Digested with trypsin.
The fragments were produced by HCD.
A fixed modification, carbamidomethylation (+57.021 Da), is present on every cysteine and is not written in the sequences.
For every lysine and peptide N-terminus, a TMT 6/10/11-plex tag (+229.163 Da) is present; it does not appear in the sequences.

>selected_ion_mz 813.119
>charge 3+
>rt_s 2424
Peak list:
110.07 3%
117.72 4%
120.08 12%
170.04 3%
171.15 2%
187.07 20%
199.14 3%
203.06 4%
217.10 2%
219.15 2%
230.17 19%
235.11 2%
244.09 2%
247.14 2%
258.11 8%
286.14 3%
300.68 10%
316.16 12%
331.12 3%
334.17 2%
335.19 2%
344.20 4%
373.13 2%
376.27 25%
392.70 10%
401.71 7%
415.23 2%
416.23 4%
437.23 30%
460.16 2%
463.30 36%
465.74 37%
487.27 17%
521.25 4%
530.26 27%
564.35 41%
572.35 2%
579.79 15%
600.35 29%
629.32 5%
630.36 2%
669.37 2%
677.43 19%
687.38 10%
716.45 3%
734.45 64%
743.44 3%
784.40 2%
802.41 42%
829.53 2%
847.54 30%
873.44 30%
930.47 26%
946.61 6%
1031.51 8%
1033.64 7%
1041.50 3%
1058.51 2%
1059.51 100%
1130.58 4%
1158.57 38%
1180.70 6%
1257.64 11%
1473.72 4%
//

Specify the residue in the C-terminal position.
The residue is lysine (K).

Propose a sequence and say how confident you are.
  DAALSDAGEVVFSVLGLTSK | 0.99

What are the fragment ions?
120.08,imm. F
171.15,int(VV-CO)
187.07,int(DA)
199.14,int(VV)
203.06,int(SD)
217.10,int(FS-H2O)
219.15,int(VF-CO)
230.17,whole tag
235.11,int(FS)
244.09,int(DAG)
247.14,int(VF)
258.11,int(AGE)
286.14,int(GEV)
316.16,int(VFS-H2O)
331.12,int(SDAG)
334.17,int(VFS)
373.13,int(DAGE)
376.27,y_1
416.23,b_2
463.30,y_2
487.27,b_3
564.35,y_3
572.35,a_4
600.35,b_4
669.37,b_5-H2O
677.43,y_4
687.38,b_5
716.45,y_5-H2O
734.45,y_5
784.40,b_6-H2O
802.41,b_6
829.53,y_6-H2O
847.54,y_6
873.44,b_7
930.47,b_8
946.61,y_7
1031.51,a_9
1033.64,y_8
1041.50,b_9-H2O
1059.51,b_9
1130.58,a_10
1158.57,b_10
1180.70,y_9
1257.64,b_11
1473.72,b_13-H2O

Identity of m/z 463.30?
The annotation at m/z 463.30 is y_2, which stands for the last 2 residues (SK), charge 1+.

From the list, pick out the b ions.
b2, b3, b4, b5, b6, b7, b8, b9, b10 and b11.

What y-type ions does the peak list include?
y1, y2, y3, y4, y5, y6, y7, y8 and y9.